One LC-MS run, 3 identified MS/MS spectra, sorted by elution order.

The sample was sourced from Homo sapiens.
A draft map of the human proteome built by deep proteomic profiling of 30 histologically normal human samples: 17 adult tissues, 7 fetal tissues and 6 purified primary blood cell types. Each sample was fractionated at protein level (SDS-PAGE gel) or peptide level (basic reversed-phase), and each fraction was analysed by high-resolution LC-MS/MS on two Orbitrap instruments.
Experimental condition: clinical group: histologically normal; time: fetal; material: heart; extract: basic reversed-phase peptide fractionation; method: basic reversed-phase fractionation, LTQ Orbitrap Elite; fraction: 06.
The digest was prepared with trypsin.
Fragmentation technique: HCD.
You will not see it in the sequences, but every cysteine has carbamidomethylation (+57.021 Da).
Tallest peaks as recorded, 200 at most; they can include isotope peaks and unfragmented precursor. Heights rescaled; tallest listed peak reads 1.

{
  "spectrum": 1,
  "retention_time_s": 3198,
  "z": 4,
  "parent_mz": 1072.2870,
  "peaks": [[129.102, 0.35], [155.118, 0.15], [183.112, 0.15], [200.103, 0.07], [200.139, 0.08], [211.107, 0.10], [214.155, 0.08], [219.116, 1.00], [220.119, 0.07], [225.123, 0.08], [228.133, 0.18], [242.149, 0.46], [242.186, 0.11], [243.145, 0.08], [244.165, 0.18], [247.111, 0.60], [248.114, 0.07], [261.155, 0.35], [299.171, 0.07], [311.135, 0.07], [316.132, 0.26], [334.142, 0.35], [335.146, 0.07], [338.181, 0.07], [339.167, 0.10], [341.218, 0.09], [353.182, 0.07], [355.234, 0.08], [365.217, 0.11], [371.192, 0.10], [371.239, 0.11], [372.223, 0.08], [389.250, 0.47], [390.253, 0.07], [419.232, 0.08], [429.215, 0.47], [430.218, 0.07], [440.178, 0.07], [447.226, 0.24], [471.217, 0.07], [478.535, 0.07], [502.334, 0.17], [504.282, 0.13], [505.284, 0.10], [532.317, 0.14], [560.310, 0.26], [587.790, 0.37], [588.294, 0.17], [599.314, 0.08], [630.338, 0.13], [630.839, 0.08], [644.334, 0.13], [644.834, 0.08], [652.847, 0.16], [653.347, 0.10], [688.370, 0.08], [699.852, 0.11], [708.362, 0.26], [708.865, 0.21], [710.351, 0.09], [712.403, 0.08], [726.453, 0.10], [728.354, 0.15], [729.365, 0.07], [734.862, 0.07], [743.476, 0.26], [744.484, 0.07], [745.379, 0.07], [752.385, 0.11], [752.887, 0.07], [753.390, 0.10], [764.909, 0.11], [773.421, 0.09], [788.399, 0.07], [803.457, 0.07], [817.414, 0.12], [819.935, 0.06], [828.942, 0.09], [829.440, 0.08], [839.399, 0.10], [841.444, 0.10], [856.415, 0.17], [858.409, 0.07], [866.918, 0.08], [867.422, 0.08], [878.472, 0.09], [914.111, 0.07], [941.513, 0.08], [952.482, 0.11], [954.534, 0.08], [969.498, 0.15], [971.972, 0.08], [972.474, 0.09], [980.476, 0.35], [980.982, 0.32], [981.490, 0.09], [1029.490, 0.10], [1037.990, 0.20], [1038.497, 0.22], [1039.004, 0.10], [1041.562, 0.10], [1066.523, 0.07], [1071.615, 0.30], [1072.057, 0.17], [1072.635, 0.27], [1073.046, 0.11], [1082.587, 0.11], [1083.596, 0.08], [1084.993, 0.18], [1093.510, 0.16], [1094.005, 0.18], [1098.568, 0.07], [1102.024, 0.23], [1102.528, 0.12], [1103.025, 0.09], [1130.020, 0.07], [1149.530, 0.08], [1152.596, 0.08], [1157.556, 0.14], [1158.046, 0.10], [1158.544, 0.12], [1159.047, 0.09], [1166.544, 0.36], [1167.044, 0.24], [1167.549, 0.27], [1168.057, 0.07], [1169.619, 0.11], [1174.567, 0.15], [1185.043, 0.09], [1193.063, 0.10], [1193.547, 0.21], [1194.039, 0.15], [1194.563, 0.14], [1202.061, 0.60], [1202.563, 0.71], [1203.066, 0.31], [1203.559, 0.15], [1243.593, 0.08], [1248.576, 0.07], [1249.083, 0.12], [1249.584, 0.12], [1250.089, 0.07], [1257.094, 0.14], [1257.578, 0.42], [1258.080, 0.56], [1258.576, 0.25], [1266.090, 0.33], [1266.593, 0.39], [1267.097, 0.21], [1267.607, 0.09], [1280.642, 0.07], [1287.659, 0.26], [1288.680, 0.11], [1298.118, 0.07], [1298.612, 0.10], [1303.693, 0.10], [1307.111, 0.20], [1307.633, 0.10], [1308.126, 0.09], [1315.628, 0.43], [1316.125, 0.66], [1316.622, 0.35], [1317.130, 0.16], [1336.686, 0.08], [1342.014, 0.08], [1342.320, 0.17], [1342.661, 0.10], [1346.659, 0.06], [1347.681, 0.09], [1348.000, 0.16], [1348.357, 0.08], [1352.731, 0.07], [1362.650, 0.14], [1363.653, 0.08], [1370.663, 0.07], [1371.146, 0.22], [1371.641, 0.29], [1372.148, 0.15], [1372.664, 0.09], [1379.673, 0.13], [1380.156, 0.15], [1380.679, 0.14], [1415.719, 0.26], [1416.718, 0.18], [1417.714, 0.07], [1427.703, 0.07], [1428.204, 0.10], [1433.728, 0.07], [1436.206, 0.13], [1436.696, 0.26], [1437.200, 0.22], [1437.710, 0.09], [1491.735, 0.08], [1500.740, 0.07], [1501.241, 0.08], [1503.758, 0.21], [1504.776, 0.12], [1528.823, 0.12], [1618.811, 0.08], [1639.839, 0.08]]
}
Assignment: M[Oxidation]VSLLQEKNDLQLQVQAEQDNLNDAEERCDQLIKNK
Assignment confidence: 99%
Other contenders: none in contention
Precursor mass error: +5.5 ppm
Taxon: Homo sapiens
Observed mass: 4285.119 Da
Annotation: 129.10 -> y1-H2O, 183.11 -> b2-CH4SO, 200.10 -> int. QA, 200.14 -> int. QV-CO, 214.16 -> int. LQ-CO, 219.12 -> a2, 220.12 -> a2 M+1, 228.13 -> int. QV, 242.15 -> int. LQ, 242.19 -> int. IK, 243.15 -> y2-H2O, 247.11 -> b2, 248.11 -> b2 M+1, 261.16 -> y2, 299.17 -> int. VQA, 316.13 -> b3-H2O, 334.14 -> b3, 335.15 -> b3 M+1, 341.22 -> int. LQV, 353.18 -> int. LQE-H2O, 355.23 -> int. LLQ, 371.19 -> int. LQE, 371.24 -> y3-H2O, 372.22 -> y3-NH3, 389.25 -> y3, 390.25 -> y3 M+1, 419.23 -> a4, 429.22 -> b4-H2O, 430.22 -> b4-H2O M+1, 447.23 -> b4, 471.22 -> int. NDLQ, 502.33 -> y4, 532.32 -> a5, 560.31 -> b5, 587.79 -> b10²⁺, 588.29 -> b10²⁺ M+1, 644.33 -> b11²⁺, 644.83 -> b11²⁺ M+1, 688.37 -> b6, 699.85 -> b12-NH3²⁺, 708.36 -> b12²⁺, 708.87 -> b12²⁺ M+1, 726.45 -> y6-NH3, 743.48 -> y6, 744.48 -> y6 M+1, 752.39 -> y12²⁺, 752.89 -> y12²⁺ M+1, 753.39 -> y12²⁺ M+2, 764.91 -> b13²⁺, 817.41 -> b7, 819.94 -> b14-H2O²⁺, 828.94 -> b14²⁺, 829.44 -> b14²⁺ M+1, 858.41 -> y14-NH3²⁺, 866.92 -> y14²⁺, 867.42 -> y14²⁺ M+1, 878.47 -> b15²⁺, 969.50 -> b17-NH3²⁺, 971.97 -> y16-NH3²⁺, 972.47 -> y16-NH3²⁺ M+1, 980.48 -> y16²⁺, 980.98 -> y16²⁺ M+1, 981.49 -> y16²⁺ M+2, 1029.49 -> y17-NH3²⁺, 1037.99 -> y17²⁺, 1038.50 -> y17²⁺ M+1, 1039.00 -> y17²⁺ M+2, 1093.51 -> y18-NH3²⁺, 1094.01 -> y18-NH3²⁺ M+1, 1102.02 -> y18²⁺, 1102.53 -> y18²⁺ M+1, 1103.03 -> y18²⁺ M+2, 1157.56 -> b10-NH3, 1166.54 -> y19²⁺, 1167.04 -> y19²⁺ M+1, 1167.55 -> y19²⁺ M+2, 1168.06 -> y19²⁺ M+3, 1174.57 -> b10, 1193.06 -> y20-H2O²⁺, 1193.55 -> y20-NH3²⁺, 1194.04 -> y20-NH3²⁺ M+1, 1202.06 -> y20²⁺, 1202.56 -> y20²⁺ M+1, 1203.07 -> y20²⁺ M+2, 1203.56 -> y20²⁺ M+3, 1257.09 -> y21-H2O²⁺, 1257.58 -> y21-NH3²⁺, 1258.08 -> y21-NH3²⁺ M+1, 1258.58 -> y21-NH3²⁺ M+2, 1266.09 -> y21²⁺, 1266.59 -> y21²⁺ M+1, 1267.10 -> y21²⁺ M+2, 1267.61 -> y21²⁺ M+3, 1280.64 -> y32³⁺, 1287.66 -> b11, 1307.11 -> y22-NH3²⁺, 1315.63 -> y22²⁺, 1316.13 -> y22²⁺ M+1, 1316.62 -> y22²⁺ M+2, 1317.13 -> y22²⁺ M+3, 1370.66 -> y23-H2O²⁺, 1371.15 -> y23-NH3²⁺, 1371.64 -> y23-NH3²⁺ M+1, 1372.15 -> y23-NH3²⁺ M+2, 1380.68 -> b35³⁺, 1415.72 -> b12, 1416.72 -> b12 M+1, 1417.71 -> b12 M+2, 1427.70 -> b25²⁺, 1428.20 -> b25²⁺ M+1, 1436.21 -> y24²⁺, 1436.70 -> y24²⁺ M+1, 1437.20 -> y24²⁺ M+2, 1437.71 -> y24²⁺ M+3, 1503.76 -> y12, 1639.84 -> b14-NH3

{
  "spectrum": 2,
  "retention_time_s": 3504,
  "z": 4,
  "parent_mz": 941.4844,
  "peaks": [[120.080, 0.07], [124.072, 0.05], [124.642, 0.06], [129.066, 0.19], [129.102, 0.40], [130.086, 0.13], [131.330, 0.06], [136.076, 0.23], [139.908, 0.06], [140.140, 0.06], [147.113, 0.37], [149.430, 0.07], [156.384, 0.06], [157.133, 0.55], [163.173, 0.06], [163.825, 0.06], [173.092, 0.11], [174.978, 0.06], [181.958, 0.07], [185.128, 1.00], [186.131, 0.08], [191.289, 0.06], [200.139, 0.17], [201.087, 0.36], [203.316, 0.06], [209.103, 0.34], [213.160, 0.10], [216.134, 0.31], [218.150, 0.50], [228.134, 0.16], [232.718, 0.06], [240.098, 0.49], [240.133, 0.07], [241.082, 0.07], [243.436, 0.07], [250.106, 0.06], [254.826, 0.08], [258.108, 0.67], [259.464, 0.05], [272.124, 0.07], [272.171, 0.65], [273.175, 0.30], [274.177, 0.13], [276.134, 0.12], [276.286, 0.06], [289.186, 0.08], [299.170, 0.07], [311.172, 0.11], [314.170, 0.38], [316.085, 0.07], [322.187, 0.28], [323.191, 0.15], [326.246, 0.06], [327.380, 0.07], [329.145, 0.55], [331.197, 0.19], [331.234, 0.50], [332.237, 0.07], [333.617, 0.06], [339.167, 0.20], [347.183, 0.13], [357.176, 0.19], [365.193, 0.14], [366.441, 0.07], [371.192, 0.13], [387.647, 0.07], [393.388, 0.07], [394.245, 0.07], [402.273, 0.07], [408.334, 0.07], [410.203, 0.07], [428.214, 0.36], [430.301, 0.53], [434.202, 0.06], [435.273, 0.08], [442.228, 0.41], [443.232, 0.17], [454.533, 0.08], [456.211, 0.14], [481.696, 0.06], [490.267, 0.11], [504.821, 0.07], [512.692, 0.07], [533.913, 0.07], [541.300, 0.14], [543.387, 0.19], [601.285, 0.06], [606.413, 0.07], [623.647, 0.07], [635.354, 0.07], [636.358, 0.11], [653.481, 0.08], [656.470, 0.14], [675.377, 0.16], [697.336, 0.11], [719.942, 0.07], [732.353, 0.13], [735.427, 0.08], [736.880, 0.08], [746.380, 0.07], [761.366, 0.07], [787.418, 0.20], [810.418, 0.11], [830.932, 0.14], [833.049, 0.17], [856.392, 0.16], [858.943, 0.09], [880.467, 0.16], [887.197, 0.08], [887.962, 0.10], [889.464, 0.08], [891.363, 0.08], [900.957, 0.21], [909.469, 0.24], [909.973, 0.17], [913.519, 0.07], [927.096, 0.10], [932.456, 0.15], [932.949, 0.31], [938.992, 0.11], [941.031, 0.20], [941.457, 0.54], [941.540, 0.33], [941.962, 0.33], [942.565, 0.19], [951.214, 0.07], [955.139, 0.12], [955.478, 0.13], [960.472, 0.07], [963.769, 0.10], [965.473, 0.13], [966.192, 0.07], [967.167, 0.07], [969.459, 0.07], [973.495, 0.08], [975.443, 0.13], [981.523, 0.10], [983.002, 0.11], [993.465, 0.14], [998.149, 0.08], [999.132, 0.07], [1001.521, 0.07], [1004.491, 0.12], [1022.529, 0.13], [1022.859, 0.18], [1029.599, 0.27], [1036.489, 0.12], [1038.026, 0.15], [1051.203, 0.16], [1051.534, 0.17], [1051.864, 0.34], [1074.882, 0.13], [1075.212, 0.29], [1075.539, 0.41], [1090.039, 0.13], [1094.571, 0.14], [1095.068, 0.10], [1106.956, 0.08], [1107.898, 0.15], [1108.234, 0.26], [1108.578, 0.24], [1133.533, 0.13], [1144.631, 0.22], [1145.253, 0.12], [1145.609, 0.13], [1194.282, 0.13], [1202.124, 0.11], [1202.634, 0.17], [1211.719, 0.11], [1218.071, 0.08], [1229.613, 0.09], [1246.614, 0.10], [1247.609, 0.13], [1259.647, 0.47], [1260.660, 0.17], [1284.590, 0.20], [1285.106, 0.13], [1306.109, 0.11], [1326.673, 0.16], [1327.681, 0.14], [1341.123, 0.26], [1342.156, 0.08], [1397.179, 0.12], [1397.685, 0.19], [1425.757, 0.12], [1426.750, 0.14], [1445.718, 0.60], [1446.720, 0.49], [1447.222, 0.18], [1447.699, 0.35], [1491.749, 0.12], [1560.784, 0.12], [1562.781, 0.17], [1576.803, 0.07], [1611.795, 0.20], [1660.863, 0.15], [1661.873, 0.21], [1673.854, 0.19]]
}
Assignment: IAEQVASFQEEKSKLDAEVSKWDDSGNDIIVLAK
Assignment confidence: 99%
Other contenders: none in contention
Precursor mass error: +2.3 ppm
Taxon: Homo sapiens
Observed mass: 3761.908 Da
Annotation: 120.08 -> imm(F), 129.10 -> y1-H2O, 130.09 -> y1-NH3, 147.11 -> y1, 157.13 -> a2, 185.13 -> b2, 186.13 -> b2 M+1, 200.14 -> y2-H2O, 218.15 -> y2, 299.17 -> int. QVA, 314.17 -> b3, 326.25 -> int. IIV, 329.15 -> int. AEQ, 331.23 -> y3, 332.24 -> y3 M+1, 339.17 -> int. EQV-H2O, 357.18 -> int. EQV, 428.21 -> int. AEQV, 430.30 -> y4, 434.20 -> int. ASFQ, 442.23 -> b4, 443.23 -> b4 M+1, 541.30 -> b5, 543.39 -> y5, 656.47 -> y6, 787.42 -> y14²⁺, 830.93 -> y15²⁺, 880.47 -> y16²⁺, 998.15 -> b27³⁺, 1029.60 -> y10, 1036.49 -> b28³⁺, 1038.03 -> y19²⁺, 1051.20 -> y28³⁺, 1051.53 -> y28³⁺ M+1, 1051.86 -> y28³⁺ M+2, 1074.88 -> y29³⁺, 1075.21 -> y29³⁺ M+1, 1075.54 -> y29³⁺ M+2, 1094.57 -> y20²⁺, 1095.07 -> y20²⁺ M+1, 1107.90 -> y30³⁺, 1108.23 -> y30³⁺ M+1, 1144.63 -> y11, 1202.12 -> y22²⁺, 1202.63 -> y22²⁺ M+1, 1259.65 -> y12, 1260.66 -> y12 M+1, 1445.72 -> y13, 1446.72 -> y13 M+1, 1447.70 -> b13, 1611.80 -> y29²⁺, 1660.86 -> y15, 1661.87 -> y15 M+1

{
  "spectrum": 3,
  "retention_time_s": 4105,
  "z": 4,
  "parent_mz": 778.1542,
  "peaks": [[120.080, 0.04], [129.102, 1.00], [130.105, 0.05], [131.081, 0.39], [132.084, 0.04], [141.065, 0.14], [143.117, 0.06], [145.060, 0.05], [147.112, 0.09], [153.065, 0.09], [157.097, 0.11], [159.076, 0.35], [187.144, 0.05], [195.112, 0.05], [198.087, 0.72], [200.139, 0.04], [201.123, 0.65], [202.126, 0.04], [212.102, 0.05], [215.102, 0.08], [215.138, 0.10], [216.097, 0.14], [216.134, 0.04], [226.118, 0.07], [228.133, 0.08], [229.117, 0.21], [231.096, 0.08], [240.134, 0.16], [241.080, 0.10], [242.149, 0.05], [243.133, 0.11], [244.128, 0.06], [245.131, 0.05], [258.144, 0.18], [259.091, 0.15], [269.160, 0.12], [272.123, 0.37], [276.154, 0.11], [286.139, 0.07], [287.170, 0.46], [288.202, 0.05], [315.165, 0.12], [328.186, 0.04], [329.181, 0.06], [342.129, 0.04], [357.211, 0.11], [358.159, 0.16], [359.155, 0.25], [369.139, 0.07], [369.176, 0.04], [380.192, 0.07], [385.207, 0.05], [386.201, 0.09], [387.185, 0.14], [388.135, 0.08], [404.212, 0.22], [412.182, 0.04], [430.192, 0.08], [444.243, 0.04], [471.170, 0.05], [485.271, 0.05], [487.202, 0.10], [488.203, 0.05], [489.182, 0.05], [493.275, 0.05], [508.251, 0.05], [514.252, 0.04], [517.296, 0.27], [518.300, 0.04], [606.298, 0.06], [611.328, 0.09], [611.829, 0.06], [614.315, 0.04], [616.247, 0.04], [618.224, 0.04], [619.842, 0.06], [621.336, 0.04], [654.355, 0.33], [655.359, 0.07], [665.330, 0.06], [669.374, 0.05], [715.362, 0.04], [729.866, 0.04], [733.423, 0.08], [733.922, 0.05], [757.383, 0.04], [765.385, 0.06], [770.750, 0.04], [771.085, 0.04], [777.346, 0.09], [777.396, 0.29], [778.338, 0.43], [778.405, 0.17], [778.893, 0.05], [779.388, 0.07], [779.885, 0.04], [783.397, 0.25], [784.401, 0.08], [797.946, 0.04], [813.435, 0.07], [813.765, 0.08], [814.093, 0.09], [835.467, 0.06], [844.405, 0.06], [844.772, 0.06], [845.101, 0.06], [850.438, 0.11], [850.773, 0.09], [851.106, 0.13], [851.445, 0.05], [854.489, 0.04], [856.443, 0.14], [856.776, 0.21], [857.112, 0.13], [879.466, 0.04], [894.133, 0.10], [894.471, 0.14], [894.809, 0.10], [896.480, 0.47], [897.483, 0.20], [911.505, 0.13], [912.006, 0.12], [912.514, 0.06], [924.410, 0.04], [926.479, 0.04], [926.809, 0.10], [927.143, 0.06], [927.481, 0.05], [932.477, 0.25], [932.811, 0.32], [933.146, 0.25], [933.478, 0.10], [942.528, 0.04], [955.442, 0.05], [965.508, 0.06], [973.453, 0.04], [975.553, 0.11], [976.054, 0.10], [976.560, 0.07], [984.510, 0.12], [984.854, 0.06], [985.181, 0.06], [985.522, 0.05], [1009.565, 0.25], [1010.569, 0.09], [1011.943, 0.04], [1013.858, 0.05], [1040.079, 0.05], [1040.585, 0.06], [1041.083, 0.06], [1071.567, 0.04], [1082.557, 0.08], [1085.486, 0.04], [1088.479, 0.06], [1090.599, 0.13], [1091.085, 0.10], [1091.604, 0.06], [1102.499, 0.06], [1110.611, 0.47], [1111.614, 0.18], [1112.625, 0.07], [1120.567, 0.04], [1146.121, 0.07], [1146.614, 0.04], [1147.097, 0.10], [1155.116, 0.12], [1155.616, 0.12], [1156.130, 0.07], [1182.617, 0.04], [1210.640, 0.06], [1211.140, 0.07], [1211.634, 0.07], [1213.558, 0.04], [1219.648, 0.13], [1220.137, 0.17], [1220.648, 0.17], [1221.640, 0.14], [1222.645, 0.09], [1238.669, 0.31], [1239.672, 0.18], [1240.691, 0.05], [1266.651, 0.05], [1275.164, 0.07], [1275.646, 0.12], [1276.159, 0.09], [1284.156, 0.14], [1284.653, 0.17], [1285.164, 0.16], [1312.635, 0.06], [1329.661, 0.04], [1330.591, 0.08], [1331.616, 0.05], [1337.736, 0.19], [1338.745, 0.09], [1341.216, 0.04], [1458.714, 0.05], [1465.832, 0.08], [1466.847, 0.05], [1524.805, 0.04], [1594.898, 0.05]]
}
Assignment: ASGVDIEEETEKNLEKVQTIIEHLQEK
Assignment confidence: 99%
Other contenders: none in contention
Precursor mass error: +1.6 ppm
Taxon: Homo sapiens
Observed mass: 3108.588 Da
Annotation: 129.10 -> y1-H2O, 130.11 -> y1-H2O M+1, 131.08 -> a2, 132.08 -> a2 M+1, 141.07 -> b2-H2O, 145.06 -> int. SG, 147.11 -> y1, 157.10 -> int. GV, 159.08 -> b2, 187.14 -> int. TI-CO, 198.09 -> b3-H2O, 200.14 -> int. NL-CO, 201.12 -> int. DI-CO, 202.13 -> int. DI-CO M+1, 215.10 -> int. VD, 215.14 -> int. TI, 216.10 -> b3, 226.12 -> int. SGV-H2O, 228.13 -> int. NL, 229.12 -> int. DI, 231.10 -> int. ET, 241.08 -> int. EE-H2O, 242.15 -> int. LQ, 243.13 -> int. IE, 244.13 -> int. SGV, 258.14 -> y2-H2O, 259.09 -> int. EE, 272.12 -> int. GVD, 276.15 -> y2, 287.17 -> a4, 315.17 -> b4, 328.19 -> int. VDI, 329.18 -> int. VQT, 357.21 -> int. EKV, 358.16 -> int. DIE, 359.16 -> int. SGVD, 380.19 -> int. IEH, 385.21 -> int. GVDI, 386.20 -> y3-H2O, 387.19 -> y3-NH3, 388.14 -> int. EEE, 404.21 -> y3, 412.18 -> b5-H2O, 430.19 -> b5, 485.27 -> int. EKNL, 487.20 -> int. DIEE, 488.20 -> int. DIEE M+1, 489.18 -> int. EEET, 493.28 -> int. IIEH, 508.25 -> int. EHLQ, 517.30 -> y4, 518.30 -> y4 M+1, 611.33 -> y10-NH3²⁺, 611.83 -> y10-NH3²⁺ M+1, 619.84 -> y10²⁺, 654.36 -> y5, 655.36 -> y5 M+1, 669.37 -> y11²⁺, 733.42 -> y12²⁺, 733.92 -> y12²⁺ M+1, 765.39 -> y6-H2O, 783.40 -> y6, 784.40 -> y6 M+1, 797.95 -> y13²⁺, 813.44 -> y20³⁺, 813.77 -> y20³⁺ M+1, 814.09 -> y20³⁺ M+2, 854.49 -> y14²⁺, 856.44 -> y21³⁺, 856.78 -> y21³⁺ M+1, 857.11 -> y21³⁺ M+2, 894.13 -> y22³⁺, 894.47 -> y22³⁺ M+1, 894.81 -> y22³⁺ M+2, 896.48 -> y7, 897.48 -> y7 M+1, 911.51 -> y15²⁺, 912.01 -> y15²⁺ M+1, 912.51 -> y15²⁺ M+2, 932.48 -> y23³⁺, 932.81 -> y23³⁺ M+1, 933.15 -> y23³⁺ M+2, 933.48 -> y23³⁺ M+3, 965.51 -> y24³⁺, 975.55 -> y16²⁺, 976.05 -> y16²⁺ M+1, 976.56 -> y16²⁺ M+2, 984.51 -> y25³⁺, 1009.57 -> y8, 1010.57 -> y8 M+1, 1040.08 -> y17²⁺, 1040.59 -> y17²⁺ M+1, 1041.08 -> y17²⁺ M+2, 1090.60 -> y18²⁺, 1110.61 -> y9, 1111.61 -> y9 M+1, 1112.63 -> y9 M+2, 1146.12 -> y19-H2O²⁺, 1146.61 -> y19-H2O²⁺ M+1, 1155.12 -> y19²⁺, 1155.62 -> y19²⁺ M+1, 1210.64 -> y20-H2O²⁺, 1211.14 -> y20-H2O²⁺ M+1, 1211.63 -> y20-H2O²⁺ M+2, 1219.65 -> y20²⁺, 1238.67 -> y10, 1239.67 -> y10 M+1, 1275.16 -> y21-H2O²⁺, 1275.65 -> y21-NH3²⁺, 1276.16 -> y21-NH3²⁺ M+1, 1284.16 -> y21²⁺, 1284.65 -> y21²⁺ M+1, 1285.16 -> y21²⁺ M+2, 1337.74 -> y11, 1338.75 -> y11 M+1, 1465.83 -> y12, 1466.85 -> y12 M+1